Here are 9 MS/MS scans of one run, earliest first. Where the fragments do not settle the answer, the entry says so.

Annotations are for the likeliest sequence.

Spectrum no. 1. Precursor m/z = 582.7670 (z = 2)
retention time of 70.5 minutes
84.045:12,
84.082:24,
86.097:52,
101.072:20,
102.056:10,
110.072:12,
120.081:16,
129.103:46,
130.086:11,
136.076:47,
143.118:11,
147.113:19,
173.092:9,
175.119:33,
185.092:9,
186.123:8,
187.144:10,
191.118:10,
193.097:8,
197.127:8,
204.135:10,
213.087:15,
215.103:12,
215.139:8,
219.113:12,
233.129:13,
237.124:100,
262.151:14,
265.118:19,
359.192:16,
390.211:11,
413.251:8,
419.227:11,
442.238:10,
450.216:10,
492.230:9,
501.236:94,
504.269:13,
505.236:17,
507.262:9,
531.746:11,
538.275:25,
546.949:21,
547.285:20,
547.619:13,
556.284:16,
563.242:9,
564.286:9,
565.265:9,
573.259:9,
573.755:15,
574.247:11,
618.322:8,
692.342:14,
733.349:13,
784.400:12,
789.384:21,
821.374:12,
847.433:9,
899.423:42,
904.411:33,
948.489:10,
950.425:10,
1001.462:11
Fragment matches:
175.119 → y1 +R
692.342 → y6
821.374 → y7 +E
950.425 → y8 +E
215.103 → b2 +VD
573.755 → parent-H2O^2
574.247 → parent-NH3^2
84.045 → Imm-E-H2O
102.056 → Imm-E
Possible sequences:
* VDEEGEMVTR [more likely than not, 65%]
* none of these [less likely, 35%]

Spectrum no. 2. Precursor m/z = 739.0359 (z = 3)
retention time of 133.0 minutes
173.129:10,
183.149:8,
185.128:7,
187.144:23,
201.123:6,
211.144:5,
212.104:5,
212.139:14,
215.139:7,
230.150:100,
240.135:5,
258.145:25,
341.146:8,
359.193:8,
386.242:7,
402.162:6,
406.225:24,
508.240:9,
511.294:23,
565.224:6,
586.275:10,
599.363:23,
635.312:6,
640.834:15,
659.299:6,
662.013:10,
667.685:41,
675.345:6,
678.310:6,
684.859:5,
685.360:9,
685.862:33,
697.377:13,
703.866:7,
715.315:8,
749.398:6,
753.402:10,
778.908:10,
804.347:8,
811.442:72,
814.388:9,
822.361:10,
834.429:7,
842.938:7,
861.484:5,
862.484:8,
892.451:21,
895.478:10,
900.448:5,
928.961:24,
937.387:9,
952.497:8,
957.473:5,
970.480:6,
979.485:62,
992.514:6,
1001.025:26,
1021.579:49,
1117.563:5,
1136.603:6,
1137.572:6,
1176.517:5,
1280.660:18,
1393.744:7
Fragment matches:
386.242 → y4
599.363 → y6 +GR
811.442 → y8 +PD
406.225 → y8^2
1021.579 → y10 +PL
511.294 → y10^2
1136.603 → y11 +D
1280.660 → y13 +GS
640.834 → y13^2
1393.744 → y14 +L
697.377 → y14^2
778.908 → y15^2 +Y
842.938 → y16^2 +Q
900.448 → y17^2 +D
928.961 → y18^2 +G
979.485 → y19^2 +T
258.145 → b2 +(cam)-SL
359.193 → b3 +T
659.299 → b6 +GDQ
822.361 → b7 +Y
201.123 → y2-NH3
834.429 → y16-NH3^2
970.480 → y19-H2O^2
240.135 → b2-H2O
804.347 → b7-H2O
1176.517 → b11-H2O
230.150 → a2
183.149 → int PL-CO
187.144 → int LT-CO
211.144 → int PL
215.139 → int LT
402.162 → int TGDQ
Possible sequences:
* (cam)-SLTGDQYLGSDPLPDGRPAAK [about even, 60%]
* none of these [about even, 40%]

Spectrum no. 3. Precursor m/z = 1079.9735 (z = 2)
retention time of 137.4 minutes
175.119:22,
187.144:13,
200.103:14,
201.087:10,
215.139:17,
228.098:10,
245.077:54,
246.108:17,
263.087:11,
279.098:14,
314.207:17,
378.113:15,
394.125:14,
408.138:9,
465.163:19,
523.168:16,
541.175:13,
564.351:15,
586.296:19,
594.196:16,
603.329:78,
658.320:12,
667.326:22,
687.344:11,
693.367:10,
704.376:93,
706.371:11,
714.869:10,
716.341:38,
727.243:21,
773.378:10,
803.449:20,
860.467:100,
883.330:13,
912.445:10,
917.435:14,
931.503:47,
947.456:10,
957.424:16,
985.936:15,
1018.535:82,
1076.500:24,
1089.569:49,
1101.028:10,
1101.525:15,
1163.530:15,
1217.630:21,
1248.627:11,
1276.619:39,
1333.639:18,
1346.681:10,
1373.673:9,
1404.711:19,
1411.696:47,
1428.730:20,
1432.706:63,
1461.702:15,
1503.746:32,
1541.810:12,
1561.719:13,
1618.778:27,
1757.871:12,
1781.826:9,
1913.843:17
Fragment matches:
263.087 → y2 +ED
378.113 → y3 +D
541.175 → y4 +Y
727.243 → y6 +AD
883.330 → y8 +GV
1913.843 → y17
957.424 → y17^2
246.108 → b2 +(cam)-ST
586.296 → b5 +PSR
947.456 → b8 +PTY
1076.500 → b9 +E
1163.530 → b10 +S
1276.619 → b11 +L
1333.639 → b12 +G
667.326 → b12^2
1432.706 → b13 +V
1503.746 → b14 +A
1618.778 → b15 +D
1781.826 → b16 +Y
245.077 → y2-H2O
523.168 → y4-H2O
228.098 → b2-H2O
658.320 → b12-H2O^2
1248.627 → a11
1404.711 → a13
394.125 → int DYD
408.138 → int YDE
465.163 → int ADYD
Possible sequences:
* (cam)-STPSRPTYESLGVADYDED [about even, 60%]
* none of these [about even, 40%]

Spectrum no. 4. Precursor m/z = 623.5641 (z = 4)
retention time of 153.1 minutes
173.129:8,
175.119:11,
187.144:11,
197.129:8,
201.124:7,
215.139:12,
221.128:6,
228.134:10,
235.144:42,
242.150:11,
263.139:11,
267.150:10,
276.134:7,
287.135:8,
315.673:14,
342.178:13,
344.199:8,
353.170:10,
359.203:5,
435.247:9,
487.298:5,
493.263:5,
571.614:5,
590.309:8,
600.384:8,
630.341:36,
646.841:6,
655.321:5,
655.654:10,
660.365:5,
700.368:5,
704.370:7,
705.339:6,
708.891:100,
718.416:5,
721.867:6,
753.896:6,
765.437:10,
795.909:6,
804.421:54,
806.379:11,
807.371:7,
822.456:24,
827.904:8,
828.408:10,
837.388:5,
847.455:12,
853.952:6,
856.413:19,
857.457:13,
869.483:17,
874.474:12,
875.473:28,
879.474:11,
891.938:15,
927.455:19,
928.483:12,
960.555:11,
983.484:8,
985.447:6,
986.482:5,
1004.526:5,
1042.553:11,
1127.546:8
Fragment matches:
175.119 → y1 +R
487.298 → y4 +VNV
600.384 → y5 +L
869.483 → y8 +PGD
435.247 → y8^2
721.867 → y13^2
827.904 → y15^2 +PD
856.413 → y16^2 +G
891.938 → y17^2 +A
927.455 → y18^2 +A
215.139 → b2 +LT
197.129 → b2-H2O
344.199 → b3-H2O
187.144 → a2
828.408 → y15^2 isotope
Possible sequences:
* LTFFQAAGPDGHQHNPGDLVNVR at M+1 [highly likely, 90%]
Explained intensity: 21%
Cleavages seen: 10 of 22
Order not fixed by the main ion series: L1-T2, F3-Q5, P9-D10, G11-N15, P16-D18, V20-V22

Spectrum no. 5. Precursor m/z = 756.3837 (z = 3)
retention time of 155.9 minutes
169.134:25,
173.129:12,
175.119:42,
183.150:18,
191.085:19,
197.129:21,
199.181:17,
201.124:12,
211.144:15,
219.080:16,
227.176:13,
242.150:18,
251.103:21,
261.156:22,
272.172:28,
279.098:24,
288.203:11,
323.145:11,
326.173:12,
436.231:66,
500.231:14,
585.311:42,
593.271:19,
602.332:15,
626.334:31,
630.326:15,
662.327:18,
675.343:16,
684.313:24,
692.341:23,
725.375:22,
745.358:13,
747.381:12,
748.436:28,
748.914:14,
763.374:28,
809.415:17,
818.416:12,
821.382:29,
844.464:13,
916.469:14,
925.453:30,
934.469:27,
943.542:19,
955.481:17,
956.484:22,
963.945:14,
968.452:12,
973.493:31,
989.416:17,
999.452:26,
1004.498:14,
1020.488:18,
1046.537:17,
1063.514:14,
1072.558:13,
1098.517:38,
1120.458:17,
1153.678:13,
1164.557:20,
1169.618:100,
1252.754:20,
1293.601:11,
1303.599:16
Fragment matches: nothing assigned
Possible sequences: not identified

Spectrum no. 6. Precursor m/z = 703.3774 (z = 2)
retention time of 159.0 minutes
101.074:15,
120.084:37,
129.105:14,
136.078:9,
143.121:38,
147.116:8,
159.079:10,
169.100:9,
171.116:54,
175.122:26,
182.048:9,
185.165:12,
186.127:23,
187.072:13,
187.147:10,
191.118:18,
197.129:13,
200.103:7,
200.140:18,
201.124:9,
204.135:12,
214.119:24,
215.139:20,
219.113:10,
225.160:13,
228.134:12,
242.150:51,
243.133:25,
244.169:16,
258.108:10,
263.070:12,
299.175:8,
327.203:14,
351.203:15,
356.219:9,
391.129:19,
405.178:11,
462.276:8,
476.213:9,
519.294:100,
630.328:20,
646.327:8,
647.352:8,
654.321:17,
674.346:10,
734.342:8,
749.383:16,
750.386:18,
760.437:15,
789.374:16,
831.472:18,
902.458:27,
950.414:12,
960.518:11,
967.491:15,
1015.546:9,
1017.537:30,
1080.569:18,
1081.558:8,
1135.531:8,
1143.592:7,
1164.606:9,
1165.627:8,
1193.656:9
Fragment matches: nothing assigned
Possible sequences: no confident match

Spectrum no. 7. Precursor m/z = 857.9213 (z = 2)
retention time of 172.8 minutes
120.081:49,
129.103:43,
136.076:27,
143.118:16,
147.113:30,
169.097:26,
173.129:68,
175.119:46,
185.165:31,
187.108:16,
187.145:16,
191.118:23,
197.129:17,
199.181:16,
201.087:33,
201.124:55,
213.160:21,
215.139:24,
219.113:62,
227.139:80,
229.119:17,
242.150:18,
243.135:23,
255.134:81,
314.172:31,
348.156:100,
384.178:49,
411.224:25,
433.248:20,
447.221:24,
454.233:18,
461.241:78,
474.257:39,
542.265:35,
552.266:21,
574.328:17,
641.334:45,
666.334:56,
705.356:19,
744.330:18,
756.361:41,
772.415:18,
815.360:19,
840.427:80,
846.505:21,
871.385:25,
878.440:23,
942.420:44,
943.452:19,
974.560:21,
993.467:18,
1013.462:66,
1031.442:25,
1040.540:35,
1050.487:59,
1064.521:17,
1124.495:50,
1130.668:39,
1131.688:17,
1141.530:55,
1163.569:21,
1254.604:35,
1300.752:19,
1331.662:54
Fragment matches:
147.113 → y1 +K
411.224 → y3 +TY
542.265 → y4 +M
641.334 → y5 +V
756.361 → y6 +N(deam)
871.385 → y7 +D
942.420 → y8 +A
1013.462 → y9 +A
1141.530 → y10 +Q
1254.604 → y11 +I
219.113 → b2 +FA
348.156 → b3 +E
461.241 → b4 +L
574.328 → b5 +I
129.103 → y1-H2O
1124.495 → y10-NH3
191.118 → a2
433.248 → a4
314.172 → int AEL
120.081 → Imm-F
136.076 → Imm-Y
Possible sequences:
* FAELIQAADN(deam)VMTYK [almost certain, 99%]
Explained intensity: 40%
Cleavages seen: 12 of 14
Order not fixed by the main ion series: F1-A2, T13-Y14

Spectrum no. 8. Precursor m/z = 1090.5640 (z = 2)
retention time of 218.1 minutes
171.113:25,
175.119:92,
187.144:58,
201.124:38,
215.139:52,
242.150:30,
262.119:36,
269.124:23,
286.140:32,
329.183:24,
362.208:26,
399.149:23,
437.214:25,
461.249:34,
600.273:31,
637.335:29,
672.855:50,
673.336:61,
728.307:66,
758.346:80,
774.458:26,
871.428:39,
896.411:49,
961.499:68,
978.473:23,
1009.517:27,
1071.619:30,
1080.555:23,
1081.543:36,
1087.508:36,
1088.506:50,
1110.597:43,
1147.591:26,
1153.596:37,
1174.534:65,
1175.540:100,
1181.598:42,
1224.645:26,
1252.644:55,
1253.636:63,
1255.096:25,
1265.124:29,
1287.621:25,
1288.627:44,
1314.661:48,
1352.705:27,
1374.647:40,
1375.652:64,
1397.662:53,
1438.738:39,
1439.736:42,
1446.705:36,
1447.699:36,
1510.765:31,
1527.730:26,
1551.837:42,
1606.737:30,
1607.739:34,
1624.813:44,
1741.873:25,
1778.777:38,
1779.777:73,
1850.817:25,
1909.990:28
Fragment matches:
175.119 → y1 +R
637.335 → y5
1009.517 → y8 +LC(cam)V
1080.555 → y9 +A
1181.598 → y10 +T
1252.644 → y11 +A
1438.738 → y13 +SV
1624.813 → y15 +N(deam)A
961.499 → y18^2 +PSL
1153.596 → b13-NH3
1081.543 → parent-NH3^2
1439.736 → y13 isotope
Possible sequences:
* GVTPSLN(deam)ASVATALC(cam)VYEVAR at M+1 [highly likely, 90%]
Explained intensity: 20%
Cleavages seen: 9 of 20
Order not fixed by the main ion series: G1-T3, P4-L6, N7-A8, S9-V10, L14-V16, Y17-A20

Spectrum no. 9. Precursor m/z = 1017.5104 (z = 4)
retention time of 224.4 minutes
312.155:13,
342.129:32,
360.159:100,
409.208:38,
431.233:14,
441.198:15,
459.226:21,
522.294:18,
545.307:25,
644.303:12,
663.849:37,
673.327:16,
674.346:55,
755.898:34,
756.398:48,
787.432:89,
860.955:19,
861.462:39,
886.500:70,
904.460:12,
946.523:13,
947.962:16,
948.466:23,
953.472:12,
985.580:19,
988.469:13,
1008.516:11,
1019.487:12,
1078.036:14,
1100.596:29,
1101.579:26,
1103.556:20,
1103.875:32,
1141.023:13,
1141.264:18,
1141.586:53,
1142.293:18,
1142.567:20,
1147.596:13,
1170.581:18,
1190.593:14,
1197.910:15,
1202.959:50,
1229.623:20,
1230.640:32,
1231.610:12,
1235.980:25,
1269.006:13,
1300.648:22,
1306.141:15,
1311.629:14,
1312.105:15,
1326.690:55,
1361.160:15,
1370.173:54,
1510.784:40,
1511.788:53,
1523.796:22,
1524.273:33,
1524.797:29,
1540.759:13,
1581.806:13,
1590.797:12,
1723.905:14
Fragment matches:
545.307 → y4
674.346 → y5 +E
787.432 → y6 +I
886.500 → y7 +V
985.580 → y8 +V
1100.596 → y9 +D
1229.623 → y10 +E
1326.690 → y11 +P
663.849 → y11^2
1523.796 → y26^2
1103.556 → y28^3 +FD
1141.264 → y29^3 +L
1202.959 → y31^3 +GQ
1235.980 → y32^3 +V
1269.006 → y33^3 +V
360.159 → b3 +MEV
459.226 → b4 +V
644.303 → b6 +GQ
904.460 → b8 +LF
1019.487 → b9 +D
1147.596 → b20^2
1306.141 → b23^2 +STE
1370.173 → b24^2 +Q
1540.759 → b27^2 +PED
1190.593 → y20-H2O^2
1361.160 → b24-H2O^2
431.233 → a4
342.129 → int PED
441.198 → int PEDV
Possible sequences:
* MEVVGQLFDPTLHEAVLREESTEQPEDVVIEELQR at M+2 [almost certain, 98%]
Explained intensity: 52%
Cleavages seen: 17 of 34
Order not fixed by the main ion series: M1-E2, G5-Q6, P10-E20, S21-E23, E32-R35

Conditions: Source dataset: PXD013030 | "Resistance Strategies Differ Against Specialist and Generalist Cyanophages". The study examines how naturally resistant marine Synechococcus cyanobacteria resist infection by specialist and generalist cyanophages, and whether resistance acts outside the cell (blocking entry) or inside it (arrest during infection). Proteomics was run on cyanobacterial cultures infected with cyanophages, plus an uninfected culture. Recorded for this sample: organism: Synechococcus; treatment: cyanophage infection. The digest was prepared with trypsin. MS/MS on Q Exactive, fragmentation by HCD.